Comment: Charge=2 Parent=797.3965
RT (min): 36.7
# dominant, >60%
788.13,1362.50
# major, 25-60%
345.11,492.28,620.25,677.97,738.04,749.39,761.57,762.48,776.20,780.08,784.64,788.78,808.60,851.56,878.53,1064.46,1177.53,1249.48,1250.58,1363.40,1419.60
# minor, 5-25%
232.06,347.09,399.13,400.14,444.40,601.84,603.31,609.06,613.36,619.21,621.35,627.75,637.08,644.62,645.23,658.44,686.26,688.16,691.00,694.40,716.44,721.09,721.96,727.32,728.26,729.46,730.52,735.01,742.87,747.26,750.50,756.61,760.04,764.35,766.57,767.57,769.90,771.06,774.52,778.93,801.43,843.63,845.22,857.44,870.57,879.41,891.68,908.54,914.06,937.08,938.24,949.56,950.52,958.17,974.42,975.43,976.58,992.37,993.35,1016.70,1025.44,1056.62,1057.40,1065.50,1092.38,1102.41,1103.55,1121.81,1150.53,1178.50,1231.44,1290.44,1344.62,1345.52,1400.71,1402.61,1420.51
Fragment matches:
- b12, 1362.50
- prec-H2O++, 788.13
- b12 13C, 1363.40
- y4, 492.28
- y9, 1064.46
- b13, 1419.60
- y10, 1177.53
- y7, 878.53
- b11, 1249.48
- y6, 749.39
- y5, 620.25
- y3, 345.11
- b11 13C, 1250.58
- b9, 974.42
- b13 13C, 1420.51
- b12-H2O, 1344.62
- y10 13C, 1178.50
- b12-H2O 13C, 1345.52
- b10, 1102.41
- b6, 645.23
- b9 13C, 975.43
- b7, 716.44
- y7 13C, 879.41
- b10 13C, 1103.55
- b4-H2O, 399.13
- y8, 949.56
- y6 13C, 750.50
- y9 13C, 1065.50
- y5 13C, 621.35
- b11-H2O, 1231.44
- y2, 232.06
- y5-NH3, 603.31
- b13-NH3, 1402.61
Call: DTSILDAEEQFLGR
Match probability: 0.99
Could also be: none close
Monoisotopic mass: 1592.7682 Da
Explained intensity: 44%
Bond coverage: 10 of 13
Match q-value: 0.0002
Observed mass: 1592.778 Da

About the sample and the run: The sample was taken from Eubacterium limosum. Proteins were subjected to digestion with trypsin. Measurements were performed with Orbitrap Fusion as the instrument. Fragment masses are of low resolution, good to about 0.5 m/z.